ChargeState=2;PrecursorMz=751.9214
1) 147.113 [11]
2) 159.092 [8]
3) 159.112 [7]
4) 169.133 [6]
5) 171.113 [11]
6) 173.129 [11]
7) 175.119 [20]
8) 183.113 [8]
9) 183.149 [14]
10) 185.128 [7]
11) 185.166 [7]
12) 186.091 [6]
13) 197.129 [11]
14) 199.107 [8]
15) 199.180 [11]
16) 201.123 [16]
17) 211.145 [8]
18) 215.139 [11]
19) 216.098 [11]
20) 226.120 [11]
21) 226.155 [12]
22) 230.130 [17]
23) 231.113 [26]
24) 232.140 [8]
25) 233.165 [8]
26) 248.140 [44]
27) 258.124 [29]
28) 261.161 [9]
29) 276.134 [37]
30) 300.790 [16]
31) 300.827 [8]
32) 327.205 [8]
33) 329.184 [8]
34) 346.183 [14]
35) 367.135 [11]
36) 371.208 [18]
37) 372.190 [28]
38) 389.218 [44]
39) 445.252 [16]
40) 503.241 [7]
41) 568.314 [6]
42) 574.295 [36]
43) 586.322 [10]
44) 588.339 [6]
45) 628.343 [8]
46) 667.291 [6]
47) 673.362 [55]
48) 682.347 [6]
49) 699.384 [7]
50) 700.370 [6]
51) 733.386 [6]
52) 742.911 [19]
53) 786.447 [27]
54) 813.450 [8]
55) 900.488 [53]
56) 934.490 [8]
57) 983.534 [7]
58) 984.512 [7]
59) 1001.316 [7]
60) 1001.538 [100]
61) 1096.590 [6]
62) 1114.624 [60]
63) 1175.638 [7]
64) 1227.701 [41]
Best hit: QFLLTNLVEVNGR
How sure: 99%
Competing matches: none found
PTMs: none | Elemental formula: C67H111N19O20 | Theoretical neutral mass: 1501.8253 Da | Error: +2.0 ppm | Bonds covered: 11 of 12 | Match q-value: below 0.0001 | Neutral mass: 1501.828 Da
Ions assigned:
| m/z | ion |
|---|---|
| 175.119 | y1 +R |
| 232.140 | y2 +G |
| 346.183 | y3 +N |
| 445.252 | y4 +V |
| 574.295 | y5 +E |
| 673.362 | y6 +V |
| 786.447 | y7 +L |
| 900.488 | y8 +N |
| 1001.538 | y9 +T |
| 1114.624 | y10 +L |
| 1227.701 | y11 +L |
| 276.134 | b2 +QF |
| 389.218 | b3 +L |
| 983.534 | y9-H2O |
| 984.512 | y9-NH3 |
| 258.124 | b2-H2O |
| 371.208 | b3-H2O |
| 372.190 | b3-NH3 |
| 586.322 | b5-NH3 |
| 699.384 | b6-H2O |
| 700.370 | b6-NH3 |
| 813.450 | b7-NH3 |
| 248.140 | a2 |
| 742.911 | parent-H2O 2+ |
| 197.129 | int. LT-H2O |
| 215.139 | int. LT |
| 216.098 | int. TN |
| 233.165 | int. FL-CO |
| 261.161 | int. FL |
| 327.205 | int. NLV |
| 329.184 | int. LTN |

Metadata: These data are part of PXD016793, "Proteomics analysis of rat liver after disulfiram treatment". Taxonomy: Rattus norvegicus. Sample conditions: strain: Sprague-Dawley; material: liver; treatment: none (standard diet alone); dose: 0 mg/kg body weight; medium: standard diet; time: 12 weeks. The sample was digested using trypsin. For these measurements the instrument was Q Exactive and fragmentation was done by HCD.